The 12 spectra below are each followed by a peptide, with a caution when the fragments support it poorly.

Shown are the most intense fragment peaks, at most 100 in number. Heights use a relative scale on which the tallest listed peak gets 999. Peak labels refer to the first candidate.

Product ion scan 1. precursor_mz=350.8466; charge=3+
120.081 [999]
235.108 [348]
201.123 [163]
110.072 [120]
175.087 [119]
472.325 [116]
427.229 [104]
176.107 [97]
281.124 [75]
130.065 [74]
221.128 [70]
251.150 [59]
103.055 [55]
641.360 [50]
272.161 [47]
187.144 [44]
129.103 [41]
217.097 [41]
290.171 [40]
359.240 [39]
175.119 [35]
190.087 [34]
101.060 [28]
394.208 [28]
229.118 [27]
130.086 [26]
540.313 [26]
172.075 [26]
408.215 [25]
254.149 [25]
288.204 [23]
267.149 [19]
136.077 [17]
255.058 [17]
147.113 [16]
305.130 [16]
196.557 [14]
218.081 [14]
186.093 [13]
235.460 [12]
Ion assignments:
mz,ion
110.072,Imm-H
120.081,Imm-F
129.103,y1-H2O
130.086,y1-NH3
147.113,y1
235.108,a2
251.150,internal-LH
272.161,y2-H2O
281.124,internal-HE[+14.0157]
290.171,y2
394.208,internal-LHE[+14.0157]
427.229,y3
540.313,y4
641.360,y5
Suggested sequence: DFFTLHE[+14.0157]K - fair

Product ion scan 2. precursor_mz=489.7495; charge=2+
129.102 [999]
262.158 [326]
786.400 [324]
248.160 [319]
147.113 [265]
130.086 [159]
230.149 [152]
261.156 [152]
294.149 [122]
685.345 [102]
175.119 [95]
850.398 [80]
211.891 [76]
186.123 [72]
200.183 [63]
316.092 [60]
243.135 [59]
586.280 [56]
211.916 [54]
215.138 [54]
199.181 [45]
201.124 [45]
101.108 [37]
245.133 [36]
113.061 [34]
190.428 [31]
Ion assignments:
mz,ion
101.108,a1
129.102,y1-H2O
130.086,y1-NH3
147.113,y1
186.123,b2
230.149,y2-CH4SO
294.149,y2
586.280,b6
685.345,b7
786.400,y8-CH4SO
850.398,y8
Suggested sequence: KGE[+14.0157]AEGVM[+15.9949]K - tentative or KGEAE[+14.0157]GVM[+15.9949]K - tentative
Positional isomers that this scan does not fully resolve.
Organism: Bacillus subtilis

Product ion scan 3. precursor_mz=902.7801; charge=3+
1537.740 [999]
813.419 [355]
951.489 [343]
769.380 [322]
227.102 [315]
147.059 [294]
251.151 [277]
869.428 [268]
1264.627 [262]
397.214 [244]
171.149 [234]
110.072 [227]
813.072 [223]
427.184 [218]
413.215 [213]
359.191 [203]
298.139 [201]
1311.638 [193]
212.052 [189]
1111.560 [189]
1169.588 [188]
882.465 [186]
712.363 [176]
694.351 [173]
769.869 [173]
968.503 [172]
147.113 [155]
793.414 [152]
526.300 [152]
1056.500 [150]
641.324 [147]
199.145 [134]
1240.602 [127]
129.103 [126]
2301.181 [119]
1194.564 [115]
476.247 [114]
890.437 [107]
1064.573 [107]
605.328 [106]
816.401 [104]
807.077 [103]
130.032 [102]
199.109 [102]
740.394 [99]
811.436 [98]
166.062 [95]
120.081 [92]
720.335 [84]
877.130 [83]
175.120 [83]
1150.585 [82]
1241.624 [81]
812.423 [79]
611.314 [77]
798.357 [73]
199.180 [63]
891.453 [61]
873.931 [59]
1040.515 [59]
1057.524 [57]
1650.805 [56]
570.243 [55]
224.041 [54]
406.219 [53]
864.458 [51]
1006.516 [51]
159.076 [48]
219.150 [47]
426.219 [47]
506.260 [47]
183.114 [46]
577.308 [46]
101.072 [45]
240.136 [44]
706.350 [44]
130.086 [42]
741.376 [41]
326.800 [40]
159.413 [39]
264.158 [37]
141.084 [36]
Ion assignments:
mz,ion
110.072,Imm-H
129.103,y1-H2O
130.086,y1-NH3
147.113,y1
199.109,internal-PE-CO
227.102,internal-PE
251.151,b2
298.139,internal-PEA
397.214,b8-H2O 2+
406.219,b8 2+
413.215,y3
426.219,y7-H2O 2+
427.184,internal-PEAE
476.247,y8-NH3 2+
526.300,y4
570.243,internal-PEAEE[+14.0157]
611.314,b6
641.324,y5
694.351,b7-H2O
712.363,b7
740.394,y6
769.380,y13 2+
793.414,b8-H2O
811.436,b8
864.458,b9-H2O
869.428,y7
882.465,b9
951.489,y8-NH3
968.503,y8
1056.500,b10
1111.560,y9
1169.588,b11
1240.602,y10
1311.638,y11
1537.740,y13
1650.805,y14
Suggested sequence: IHTSTATVAC[+71.0371]LPEAEE[+14.0157]VEVDIHEK - tentative

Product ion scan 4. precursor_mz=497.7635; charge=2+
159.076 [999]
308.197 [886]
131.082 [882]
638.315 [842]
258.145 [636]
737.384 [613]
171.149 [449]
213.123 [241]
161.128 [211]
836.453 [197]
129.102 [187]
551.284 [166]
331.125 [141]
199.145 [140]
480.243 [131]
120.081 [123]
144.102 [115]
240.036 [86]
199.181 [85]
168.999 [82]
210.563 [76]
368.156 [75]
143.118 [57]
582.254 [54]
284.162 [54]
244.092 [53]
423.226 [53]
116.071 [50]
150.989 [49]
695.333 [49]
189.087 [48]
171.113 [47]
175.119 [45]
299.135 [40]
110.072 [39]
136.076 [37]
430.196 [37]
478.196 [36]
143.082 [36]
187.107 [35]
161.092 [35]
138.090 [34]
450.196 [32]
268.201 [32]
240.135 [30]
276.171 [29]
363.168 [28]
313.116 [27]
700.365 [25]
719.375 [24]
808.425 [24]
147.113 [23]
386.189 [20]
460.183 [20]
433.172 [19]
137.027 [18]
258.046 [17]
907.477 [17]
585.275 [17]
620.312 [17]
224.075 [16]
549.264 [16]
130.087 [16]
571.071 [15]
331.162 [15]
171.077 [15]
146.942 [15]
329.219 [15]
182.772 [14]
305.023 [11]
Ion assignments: no ion series assigned
Suggested sequence: none found

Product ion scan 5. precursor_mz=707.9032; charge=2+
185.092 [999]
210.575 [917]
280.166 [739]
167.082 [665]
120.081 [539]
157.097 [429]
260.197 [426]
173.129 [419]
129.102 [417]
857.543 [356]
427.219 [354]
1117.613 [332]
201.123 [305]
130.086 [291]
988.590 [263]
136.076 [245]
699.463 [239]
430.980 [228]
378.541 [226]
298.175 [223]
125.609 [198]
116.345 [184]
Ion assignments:
mz,ion
129.102,y1-H2O
130.086,y1-NH3
157.097,a2
167.082,b2-H2O
173.129,internal-SL-CO
185.092,b2
201.123,internal-SL
260.197,y2
280.166,b3-H2O
298.175,b3
427.219,b4
857.543,y9
988.590,y10
1117.613,y11
Suggested sequence: PSLEMSAAVLGVLK - good
Calculated monoisotopic mass: 1413.7901 Da; Precursor error: +1.2 ppm; Intensity explained: 69%; Residues the ladder does not order: P1-S2, S6-V12, L13-K14

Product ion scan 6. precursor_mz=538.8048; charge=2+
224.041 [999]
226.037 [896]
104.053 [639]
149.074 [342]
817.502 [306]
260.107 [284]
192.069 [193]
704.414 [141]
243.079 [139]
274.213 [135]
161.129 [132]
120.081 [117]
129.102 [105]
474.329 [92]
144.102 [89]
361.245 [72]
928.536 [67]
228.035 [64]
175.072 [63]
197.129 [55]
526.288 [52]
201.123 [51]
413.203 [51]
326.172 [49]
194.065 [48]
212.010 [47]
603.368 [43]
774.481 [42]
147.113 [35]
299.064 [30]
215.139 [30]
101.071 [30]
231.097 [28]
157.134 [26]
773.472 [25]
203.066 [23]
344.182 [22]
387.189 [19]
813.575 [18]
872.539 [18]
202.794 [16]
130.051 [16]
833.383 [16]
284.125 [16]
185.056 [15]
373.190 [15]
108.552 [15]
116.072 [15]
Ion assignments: no ion series assigned
Suggested sequence: unknown

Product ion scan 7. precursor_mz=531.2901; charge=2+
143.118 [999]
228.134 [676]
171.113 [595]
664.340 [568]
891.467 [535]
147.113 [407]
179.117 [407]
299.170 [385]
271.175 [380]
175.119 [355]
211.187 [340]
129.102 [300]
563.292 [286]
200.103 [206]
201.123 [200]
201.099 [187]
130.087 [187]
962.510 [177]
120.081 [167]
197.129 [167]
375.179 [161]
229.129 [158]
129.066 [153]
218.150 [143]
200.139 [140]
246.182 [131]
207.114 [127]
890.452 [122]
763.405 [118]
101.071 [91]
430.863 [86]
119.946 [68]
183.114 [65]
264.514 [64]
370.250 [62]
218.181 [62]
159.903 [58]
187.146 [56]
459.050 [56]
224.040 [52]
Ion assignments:
mz,ion
101.071,internal-AG-CO
129.066,internal-AG
143.118,a2
171.113,b2
175.119,y1
183.114,internal-VT-H2O
200.103,internal-AGA
200.139,a3
201.123,internal-VT
228.134,b3
271.175,a4
299.170,b4
375.179,y2-H2O
563.292,y4
664.340,y5
763.405,y6
891.467,y8
962.510,y9
Suggested sequence: VAGAVTGLW[+31.9898]R - good
Calculated monoisotopic mass: 1060.5665 Da; Precursor error: -0.8 ppm; Intensity explained: 64%; Organism: Bacillus subtilis; Residues the ladder does not order: G7-W9

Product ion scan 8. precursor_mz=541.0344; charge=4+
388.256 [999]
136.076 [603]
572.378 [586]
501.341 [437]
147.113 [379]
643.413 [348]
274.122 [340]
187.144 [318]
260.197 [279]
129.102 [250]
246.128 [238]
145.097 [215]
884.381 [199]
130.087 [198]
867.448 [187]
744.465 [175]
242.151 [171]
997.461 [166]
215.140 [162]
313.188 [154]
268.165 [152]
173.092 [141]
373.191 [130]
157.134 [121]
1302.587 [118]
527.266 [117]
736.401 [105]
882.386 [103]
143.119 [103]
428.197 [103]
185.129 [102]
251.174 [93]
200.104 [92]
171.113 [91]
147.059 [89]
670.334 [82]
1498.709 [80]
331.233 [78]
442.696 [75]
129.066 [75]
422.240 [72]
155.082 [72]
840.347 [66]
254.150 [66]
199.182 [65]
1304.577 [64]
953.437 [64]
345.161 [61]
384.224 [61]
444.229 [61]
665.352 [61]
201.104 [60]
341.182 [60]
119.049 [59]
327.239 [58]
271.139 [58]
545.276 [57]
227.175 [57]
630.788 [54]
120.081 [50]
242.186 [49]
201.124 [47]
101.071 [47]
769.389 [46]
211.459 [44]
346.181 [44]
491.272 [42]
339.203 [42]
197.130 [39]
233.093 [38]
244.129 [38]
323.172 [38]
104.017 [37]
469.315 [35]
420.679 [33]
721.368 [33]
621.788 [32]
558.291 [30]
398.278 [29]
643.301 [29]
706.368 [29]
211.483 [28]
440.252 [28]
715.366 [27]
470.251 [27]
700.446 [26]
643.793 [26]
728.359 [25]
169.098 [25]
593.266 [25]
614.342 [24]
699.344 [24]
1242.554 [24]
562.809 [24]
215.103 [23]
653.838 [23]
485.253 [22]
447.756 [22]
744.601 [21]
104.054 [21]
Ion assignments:
mz,ion
101.071,internal-GA-CO
129.066,internal-GA
129.102,y1-H2O
130.087,y1-NH3
136.076,Imm-Y
143.119,internal-VA-CO
145.097,internal-AT-CO
147.113,y1
155.082,internal-AT-H2O
157.134,internal-AI-CO
171.113,internal-VA
173.092,internal-AT
185.129,internal-AI
187.144,internal-TL-CO
197.130,internal-TL-H2O
201.124,internal-LS
215.140,internal-TL
242.151,internal-AIG
242.186,y2-H2O
244.129,internal-TAA
246.128,a2
251.174,y5 2+
260.197,y2
274.122,b2
313.188,internal-AAIG
331.233,y3
345.161,internal-C[+71.0371]VA
373.191,b3
388.256,y4
444.229,b4
501.341,y5
527.266,b5-H2O
545.276,b5
572.378,y6
643.413,y7
744.465,y8
884.381,b8
997.461,b9
1304.577,b12
Suggested sequence: VC[+71.0371]VATLSDIYSGITAAIGALK plus an aluminium ion in place of three protons (+23.958 Da), site not determined - tentative

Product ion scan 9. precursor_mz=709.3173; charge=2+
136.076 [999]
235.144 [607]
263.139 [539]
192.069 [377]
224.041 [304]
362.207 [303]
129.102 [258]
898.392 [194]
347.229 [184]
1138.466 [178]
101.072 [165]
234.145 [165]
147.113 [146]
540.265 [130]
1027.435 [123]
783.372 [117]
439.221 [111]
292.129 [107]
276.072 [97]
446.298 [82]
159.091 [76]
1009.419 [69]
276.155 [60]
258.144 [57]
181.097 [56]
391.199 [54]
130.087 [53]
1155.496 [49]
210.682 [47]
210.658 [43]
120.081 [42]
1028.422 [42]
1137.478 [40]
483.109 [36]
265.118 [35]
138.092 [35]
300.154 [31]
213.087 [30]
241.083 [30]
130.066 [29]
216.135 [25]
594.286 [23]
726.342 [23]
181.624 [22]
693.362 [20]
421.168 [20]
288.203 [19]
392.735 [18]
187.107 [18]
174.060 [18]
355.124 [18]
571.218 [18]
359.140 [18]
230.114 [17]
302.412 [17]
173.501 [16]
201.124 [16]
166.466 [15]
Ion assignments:
mz,ion
101.072,Imm-Q
129.102,y1-H2O
130.087,y1-NH3
136.076,Imm-Y
147.113,y1
159.091,Imm-W
235.144,a2
258.144,y2-H2O
263.139,b2
265.118,internal-TY
276.155,y2
292.129,internal-YQ
391.199,b3
439.221,y3
540.265,y4
726.342,y5
783.372,y6
898.392,y7
1009.419,y8-H2O
1027.435,y8
1137.478,y9-H2O
1138.466,y9-NH3
1155.496,y9
Suggested sequence: VYQEN[+0.9840]GWTYEK - firm
Calculated monoisotopic mass: 1416.6198 Da; Precursor error: +0.2 ppm; Intensity explained: 65%; Organism: Bacillus subtilis; Residues the ladder does not order: V1-Y2

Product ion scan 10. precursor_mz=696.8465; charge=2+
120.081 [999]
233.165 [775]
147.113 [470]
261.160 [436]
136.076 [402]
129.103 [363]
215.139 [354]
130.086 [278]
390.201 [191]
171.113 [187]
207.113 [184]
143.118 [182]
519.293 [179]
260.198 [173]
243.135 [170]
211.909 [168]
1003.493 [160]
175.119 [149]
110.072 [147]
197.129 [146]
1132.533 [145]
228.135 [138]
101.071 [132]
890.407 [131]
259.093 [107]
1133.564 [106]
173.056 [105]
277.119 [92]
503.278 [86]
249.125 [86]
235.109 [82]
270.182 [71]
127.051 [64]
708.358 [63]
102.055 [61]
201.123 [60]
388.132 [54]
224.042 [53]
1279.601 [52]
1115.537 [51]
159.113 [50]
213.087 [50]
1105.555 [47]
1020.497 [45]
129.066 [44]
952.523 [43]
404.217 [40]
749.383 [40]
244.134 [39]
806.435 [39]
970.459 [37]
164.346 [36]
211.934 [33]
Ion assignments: no ion series assigned
Suggested sequence: unassigned

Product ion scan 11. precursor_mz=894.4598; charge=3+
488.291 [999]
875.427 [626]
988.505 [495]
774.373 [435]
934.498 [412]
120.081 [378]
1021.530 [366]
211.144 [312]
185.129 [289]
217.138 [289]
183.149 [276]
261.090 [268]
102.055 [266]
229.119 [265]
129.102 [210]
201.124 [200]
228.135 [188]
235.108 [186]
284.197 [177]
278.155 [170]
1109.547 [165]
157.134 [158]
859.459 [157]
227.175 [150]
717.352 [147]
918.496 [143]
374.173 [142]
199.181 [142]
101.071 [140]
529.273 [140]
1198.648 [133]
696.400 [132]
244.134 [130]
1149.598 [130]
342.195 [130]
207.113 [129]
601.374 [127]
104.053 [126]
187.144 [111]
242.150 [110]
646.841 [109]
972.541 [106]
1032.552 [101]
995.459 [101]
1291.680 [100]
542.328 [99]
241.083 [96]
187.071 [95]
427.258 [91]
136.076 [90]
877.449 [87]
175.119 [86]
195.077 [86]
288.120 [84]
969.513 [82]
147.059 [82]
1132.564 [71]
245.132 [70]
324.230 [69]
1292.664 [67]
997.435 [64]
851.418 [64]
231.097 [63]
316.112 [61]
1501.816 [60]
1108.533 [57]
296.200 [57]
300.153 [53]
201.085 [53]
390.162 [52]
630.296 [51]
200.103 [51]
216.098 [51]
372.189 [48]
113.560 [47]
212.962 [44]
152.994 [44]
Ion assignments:
mz,ion
101.071,Imm-Q
102.055,Imm-E
104.053,Imm-M
120.081,Imm-F
129.102,y1-H2O
136.076,Imm-Y
157.134,a2
185.129,b2
278.155,y2
284.197,b3
300.153,internal-GEL
316.112,internal-EGE
324.230,internal-LPL
374.173,internal-IME
488.291,y4
601.374,y5
696.400,b7
859.459,b8
934.498,y8
972.541,b9
1021.530,y9
1132.564,y10-NH3
1149.598,y10
Suggested sequence: ALVQGQVYIMEGELQSGFELPLMK with an M+1 precursor - good
Calculated monoisotopic mass: 2679.3652 Da; Intensity explained: 39%; Organism: Bacillus subtilis; Residues the ladder does not order: A1-L2, Q4-V7, M10-L14, G17-E19, P21-L22, M23-K24

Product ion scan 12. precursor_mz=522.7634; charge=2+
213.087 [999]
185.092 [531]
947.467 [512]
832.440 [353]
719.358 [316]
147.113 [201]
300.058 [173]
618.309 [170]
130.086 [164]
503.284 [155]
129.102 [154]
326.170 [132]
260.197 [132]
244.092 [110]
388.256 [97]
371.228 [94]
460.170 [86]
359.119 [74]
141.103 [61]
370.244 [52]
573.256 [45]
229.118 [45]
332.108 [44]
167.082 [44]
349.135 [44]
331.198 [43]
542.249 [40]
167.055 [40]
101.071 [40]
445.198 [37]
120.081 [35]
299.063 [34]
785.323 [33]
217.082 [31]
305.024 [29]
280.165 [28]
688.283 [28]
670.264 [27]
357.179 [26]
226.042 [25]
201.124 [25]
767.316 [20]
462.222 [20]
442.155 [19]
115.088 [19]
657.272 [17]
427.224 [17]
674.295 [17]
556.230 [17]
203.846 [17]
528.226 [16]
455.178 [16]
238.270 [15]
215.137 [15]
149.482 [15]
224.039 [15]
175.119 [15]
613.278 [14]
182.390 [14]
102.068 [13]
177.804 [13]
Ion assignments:
mz,ion
101.071,Imm-Q
129.102,y1-H2O
130.086,y1-NH3
147.113,y1
185.092,a2
201.124,internal-DL-CO
213.087,b2
215.137,internal-LT
217.082,internal-TD
229.118,internal-DL
244.092,internal-DQ
260.197,y2
326.170,b3
332.108,internal-TDD
357.179,internal-DQL
359.119,internal-DDQ
370.244,y3-H2O
371.228,y3-NH3
388.256,y3
460.170,internal-TDDQ
503.284,y4
542.249,b5
618.309,y5
657.272,b6
719.358,y6
767.316,b7-H2O
832.440,y7
947.467,y8
Suggested sequence: PDLTDDQLK - firm
Calculated monoisotopic mass: 1043.5135 Da; Precursor error: -1.2 ppm; Intensity explained: 82%; Organism: Bacillus subtilis; Cleavage: one end was not made by the enzyme; Residues the ladder does not order: none

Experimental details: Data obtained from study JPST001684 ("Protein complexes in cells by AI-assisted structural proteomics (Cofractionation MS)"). The origin of the sample is Bacillus subtilis subsp. subtilis str. 168. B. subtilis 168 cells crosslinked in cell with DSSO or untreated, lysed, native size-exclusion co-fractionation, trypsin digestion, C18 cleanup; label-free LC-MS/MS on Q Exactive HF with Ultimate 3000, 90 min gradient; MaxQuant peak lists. The peptides come from proteins digested with trypsin.